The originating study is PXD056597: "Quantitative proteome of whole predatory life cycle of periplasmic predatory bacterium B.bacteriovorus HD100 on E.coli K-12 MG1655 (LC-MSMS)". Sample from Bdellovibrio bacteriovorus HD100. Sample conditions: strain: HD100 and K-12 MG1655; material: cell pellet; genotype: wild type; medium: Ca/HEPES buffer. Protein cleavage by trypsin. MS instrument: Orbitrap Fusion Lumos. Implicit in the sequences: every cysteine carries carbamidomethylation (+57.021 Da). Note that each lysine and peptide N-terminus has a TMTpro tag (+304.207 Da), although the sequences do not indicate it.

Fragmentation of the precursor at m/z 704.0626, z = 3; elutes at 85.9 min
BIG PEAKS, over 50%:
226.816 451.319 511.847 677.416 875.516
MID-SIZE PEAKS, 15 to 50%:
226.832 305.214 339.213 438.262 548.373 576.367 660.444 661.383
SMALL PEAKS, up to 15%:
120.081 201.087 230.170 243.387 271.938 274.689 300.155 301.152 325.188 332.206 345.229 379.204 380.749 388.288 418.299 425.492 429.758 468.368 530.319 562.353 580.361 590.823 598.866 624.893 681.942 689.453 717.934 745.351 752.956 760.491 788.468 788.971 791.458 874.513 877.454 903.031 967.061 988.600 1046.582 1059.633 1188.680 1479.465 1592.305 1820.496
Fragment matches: 451.319 y1, 580.361 y2, 677.416 y3, 339.213 y3++, 791.458 y4, 418.299 b1, 576.367 b3, 689.453 b4, 760.491 b5, 875.516 b6, 988.600 b7, 1059.633 b8, 1188.680 b9, 562.353 y2-H2O, 548.373 a3, 201.087 internal AE, 300.155 internal LAD, 305.214 whole tag
Hits:
1) LGTLADLAEMNPEK, probability 99%
PTMs: only the fixed ones | Theoretical neutral mass: 2109.1637 Da | Precursor error: +1.1 ppm | Share of listed intensity explained: 47% | From protein: Adventurous gliding motility protein U (Bd0417, Q6MQP3) | Protein positions: 665-678 | Species: Bdellovibrio bacteriovorus | Neutral mass: 2109.166 Da